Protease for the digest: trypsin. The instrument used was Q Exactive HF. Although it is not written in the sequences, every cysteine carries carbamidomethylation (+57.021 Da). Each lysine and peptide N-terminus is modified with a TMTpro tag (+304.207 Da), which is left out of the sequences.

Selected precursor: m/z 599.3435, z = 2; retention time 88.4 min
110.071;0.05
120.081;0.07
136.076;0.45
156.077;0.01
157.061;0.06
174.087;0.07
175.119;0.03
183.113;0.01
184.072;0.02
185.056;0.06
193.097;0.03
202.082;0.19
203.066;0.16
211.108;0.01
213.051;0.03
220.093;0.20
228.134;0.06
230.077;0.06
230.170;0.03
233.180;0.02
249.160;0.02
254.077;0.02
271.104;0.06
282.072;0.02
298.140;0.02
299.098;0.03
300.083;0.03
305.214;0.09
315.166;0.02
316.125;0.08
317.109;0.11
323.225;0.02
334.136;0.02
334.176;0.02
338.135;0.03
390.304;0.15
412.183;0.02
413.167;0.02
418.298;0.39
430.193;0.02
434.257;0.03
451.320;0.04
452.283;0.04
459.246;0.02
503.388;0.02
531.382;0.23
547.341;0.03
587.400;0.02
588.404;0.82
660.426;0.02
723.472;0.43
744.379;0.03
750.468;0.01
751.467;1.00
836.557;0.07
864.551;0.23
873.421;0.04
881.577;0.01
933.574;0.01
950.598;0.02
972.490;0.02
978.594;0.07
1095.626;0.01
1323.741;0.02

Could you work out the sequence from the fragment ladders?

Since the precursor at m/z 599.3435 has charge 2+, its neutral mass is 1196.672 Da.

b series, N-terminal residue first, counted from a proton (1.007):
b1 418.298: +417.291 = L/I with the terminal +304.21
b2 531.382: +113.084 = L/I
b3 588.404: +57.022 = G
b4 751.467: +163.063 = Y
b5 864.551: +113.084 = L/I
b6 978.594: +114.043 = N
MH+ less water exceeds the last b ion by 201.08, corresponding to possibly N + S (order not shown)

Together the steps give LLGYLN<gap 201.08>, with each open stretch written as its mass. Mass does not tell L from I, so L stands for either.

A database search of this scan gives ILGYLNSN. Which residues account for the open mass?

201.08 = SN (calculated 201.075)
Whole peptide: calculated 1196.673 Da, measured 1196.672.

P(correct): 99%
Explained peaks: 136.08 [imm. Y] | 202.08 [y2-H2O] | 203.07 [y2-NH3] | 220.09 [y2] | 228.13 [internal-LN] | 305.21 [tag ion] | 315.17 [internal-LNS] | 316.13 [y3-H2O] | 317.11 [y3-NH3] | 334.14 [y3] | 334.18 [internal-LGY] | 390.30 [a1] | 418.30 [b1] | 430.19 [y4-NH3] | 503.39 [a2] | 531.38 [b2] | 588.40 [b3] | 723.47 [a4] | 751.47 [b4] | 836.56 [a5] | 864.55 [b5] | 950.60 [a6] | 978.59 [b6]